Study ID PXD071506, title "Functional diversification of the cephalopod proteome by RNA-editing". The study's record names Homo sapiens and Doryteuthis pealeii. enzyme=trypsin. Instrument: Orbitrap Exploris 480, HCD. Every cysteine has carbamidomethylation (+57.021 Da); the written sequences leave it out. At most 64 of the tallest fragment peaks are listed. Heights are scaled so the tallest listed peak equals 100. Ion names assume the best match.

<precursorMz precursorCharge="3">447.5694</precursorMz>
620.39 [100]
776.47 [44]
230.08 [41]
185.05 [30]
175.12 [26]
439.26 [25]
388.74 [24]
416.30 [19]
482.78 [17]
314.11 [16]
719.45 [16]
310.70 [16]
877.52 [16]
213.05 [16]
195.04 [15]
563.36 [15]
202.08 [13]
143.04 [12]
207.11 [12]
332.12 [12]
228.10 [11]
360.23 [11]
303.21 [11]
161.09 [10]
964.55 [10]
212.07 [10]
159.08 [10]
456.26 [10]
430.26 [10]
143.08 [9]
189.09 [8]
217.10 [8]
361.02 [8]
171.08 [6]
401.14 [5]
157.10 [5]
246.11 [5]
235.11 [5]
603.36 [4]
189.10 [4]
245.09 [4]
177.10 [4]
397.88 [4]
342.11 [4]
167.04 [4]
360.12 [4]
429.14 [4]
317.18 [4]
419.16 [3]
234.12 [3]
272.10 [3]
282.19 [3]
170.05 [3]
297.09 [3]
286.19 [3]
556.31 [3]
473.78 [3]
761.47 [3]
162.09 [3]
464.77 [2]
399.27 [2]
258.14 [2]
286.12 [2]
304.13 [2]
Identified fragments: internal-GV = 157.10, internal-TG = 159.08, internal-ST-CO = 161.09, internal-ST-H2O = 171.08, y(1) = 175.12, internal-ST = 189.09, a(2) = 202.08, internal-FS-CO = 207.11, b(2)-H2O = 212.07, b(2)-NH3 = 213.05, internal-FS-H2O = 217.10, internal-STG-H2O = 228.10, b(2) = 230.08, internal-FS = 235.11, internal-STG = 246.11, internal-TGV = 258.14, y(4)^2 = 282.19, y(2)-NH3 = 286.19, y(2) = 303.21, y(5)^2 = 310.70, b(3)-NH3 = 360.12, y(6)^2 = 360.23, y(7)^2 = 388.74, y(3)-NH3 = 399.27, y(3) = 416.30, y(8)-H2O^2 = 430.26, y(8)^2 = 439.26, y(9)-H2O^2 = 473.78, y(9)^2 = 482.78, y(10)^2 = 556.31, y(4) = 563.36, y(5)-NH3 = 603.36, y(5) = 620.39, y(6) = 719.45, y(7) = 776.47, y(8) = 877.52, y(9) = 964.55
Best candidate: DNFSTGVGFLKR, firm, 99%
Elemental formula: C60H93N17O18
Calculated monoisotopic mass: 1339.6884 Da
Matched intensity: 75%
Bonds covered: 10 of 11